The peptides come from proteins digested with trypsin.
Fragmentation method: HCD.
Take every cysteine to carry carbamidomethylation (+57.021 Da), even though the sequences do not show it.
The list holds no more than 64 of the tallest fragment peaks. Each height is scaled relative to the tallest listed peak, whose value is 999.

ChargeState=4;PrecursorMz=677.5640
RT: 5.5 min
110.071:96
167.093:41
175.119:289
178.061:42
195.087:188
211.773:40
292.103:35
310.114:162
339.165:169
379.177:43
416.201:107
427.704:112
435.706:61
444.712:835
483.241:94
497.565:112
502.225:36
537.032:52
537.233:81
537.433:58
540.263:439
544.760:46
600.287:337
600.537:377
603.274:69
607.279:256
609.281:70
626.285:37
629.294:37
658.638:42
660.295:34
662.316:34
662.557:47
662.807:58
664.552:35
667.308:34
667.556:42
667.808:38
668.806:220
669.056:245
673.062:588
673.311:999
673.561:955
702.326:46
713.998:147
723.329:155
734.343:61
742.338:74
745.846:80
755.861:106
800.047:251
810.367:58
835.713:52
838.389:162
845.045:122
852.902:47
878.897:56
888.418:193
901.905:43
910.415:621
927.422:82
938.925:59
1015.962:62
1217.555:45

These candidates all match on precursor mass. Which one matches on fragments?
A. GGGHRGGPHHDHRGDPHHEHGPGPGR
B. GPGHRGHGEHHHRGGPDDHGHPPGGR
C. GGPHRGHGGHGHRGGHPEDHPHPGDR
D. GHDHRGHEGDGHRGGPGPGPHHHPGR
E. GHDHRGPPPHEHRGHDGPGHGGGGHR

Answer E: GHDHRGPPPHEHRGHDGPGHGGGGHR.

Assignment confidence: 99%
Peak annotations:
  110.07 Imm-H
  167.09 a2
  175.12 y1
  195.09 b2
  292.10 b3-H2O
  310.11 b3
  339.17 y7²⁺
  379.18 b7²⁺
  416.20 y9²⁺
  427.70 b8²⁺
  444.71 y10²⁺
  483.24 y5
  497.57 y15³⁺
  502.23 y11²⁺
  540.26 y6
  544.76 b10²⁺
  600.29 y23⁴⁺
  600.54 y23⁴⁺ M+1
  603.27 b5
  607.28 b16³⁺
  609.28 b11²⁺
  626.29 b17³⁺
  658.64 b18³⁺
  660.30 b6
  668.81 b12-H2O²⁺
  673.06 precursor-H2O⁴⁺
  673.31 precursor-NH3⁴⁺
  673.56 precursor-NH3⁴⁺ M+1
  702.33 y21³⁺
  723.33 b20³⁺
  734.34 y8
  742.34 b21³⁺
  745.85 y15²⁺
  755.86 b13²⁺
  800.05 y23³⁺
  810.37 y16²⁺
  838.39 y24³⁺
  845.05 b25³⁺
  852.90 b15²⁺
  878.90 y17²⁺
  888.42 y10
  901.91 b16-NH3²⁺
  910.42 b16²⁺
  927.42 y18²⁺
  938.93 b17²⁺
  1015.96 b19²⁺
  1217.56 b11